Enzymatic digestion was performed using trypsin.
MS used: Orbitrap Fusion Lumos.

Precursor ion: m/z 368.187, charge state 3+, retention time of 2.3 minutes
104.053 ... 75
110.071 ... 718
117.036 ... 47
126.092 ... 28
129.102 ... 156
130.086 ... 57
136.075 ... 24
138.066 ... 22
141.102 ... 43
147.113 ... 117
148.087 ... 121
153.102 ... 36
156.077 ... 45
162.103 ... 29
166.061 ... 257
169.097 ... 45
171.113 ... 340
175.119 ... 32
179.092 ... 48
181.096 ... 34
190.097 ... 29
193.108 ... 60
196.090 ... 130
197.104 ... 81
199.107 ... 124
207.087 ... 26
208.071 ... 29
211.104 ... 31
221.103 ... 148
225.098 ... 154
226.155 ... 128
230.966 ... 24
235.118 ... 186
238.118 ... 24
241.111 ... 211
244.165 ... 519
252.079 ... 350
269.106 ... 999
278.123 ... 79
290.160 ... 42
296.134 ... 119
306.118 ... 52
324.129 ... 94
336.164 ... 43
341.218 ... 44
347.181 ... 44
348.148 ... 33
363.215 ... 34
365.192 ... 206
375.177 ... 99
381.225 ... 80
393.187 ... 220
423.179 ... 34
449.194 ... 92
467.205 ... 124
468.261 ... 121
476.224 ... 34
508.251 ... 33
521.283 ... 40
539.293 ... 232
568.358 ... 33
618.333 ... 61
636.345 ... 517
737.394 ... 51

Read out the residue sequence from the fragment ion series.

Converting the precursor at m/z 368.187 (3+) to neutral mass gives 1101.539 Da.

Reading the y ions from the C-terminus, with water plus a proton (19.018) as the start:
y1 147.113: +128.095 = K
y2 244.165: +97.052 = P
y3 381.225: +137.060 = H
y4 468.261: +87.036 = S
y5 539.293: +71.032 = A
y6 636.345: +97.052 = P
y7 737.394: +101.049 = T
Last y ion to whole peptide (MH+): 365.15 = an unassigned stretch

The b-ion series, read from the N-terminus, with a start of 1.007 (one proton):
b2 269.106: +268.099 = tentatively H + M, order unknown
b4 467.205: +198.099 = tentatively P + T, order unknown

Joining the ladders at b 269.106 and y 737.394: 97.05 = P

What the steps support is <gap 268.099>PTPASHPK; they leave the rest open.

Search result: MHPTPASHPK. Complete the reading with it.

The gap of 268.099 is MH, calculated 268.099.
Whole peptide: calculated 1101.539 Da, measured 1101.539.

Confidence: 0.99
Marked peaks:
ion	m/z
b2	269.106
immonium H	110.071
y2	244.165
y6	636.345
PT-CO internal	171.113
y5	539.293
PASH internal	393.187
a2	241.111
HP internal	235.118
y1-H2O	129.102
SH internal	225.098
y2-H2O	226.155
b4	467.205
PT internal	199.107
y4	468.261
ASH internal	296.134
y1	147.113
b4-H2O	449.194
SH-CO internal	197.104
y3	381.225
ASH-H2O internal	278.123
immonium M	104.053
y6-H2O	618.333
y1-NH3	130.086
y7	737.394
PA internal	169.097
PA-CO internal	141.102
HPT internal	336.164
y5-H2O	521.283
PT-H2O internal	181.096
y3-H2O	363.215
b3-H2O	348.148
SH-H2O internal	207.087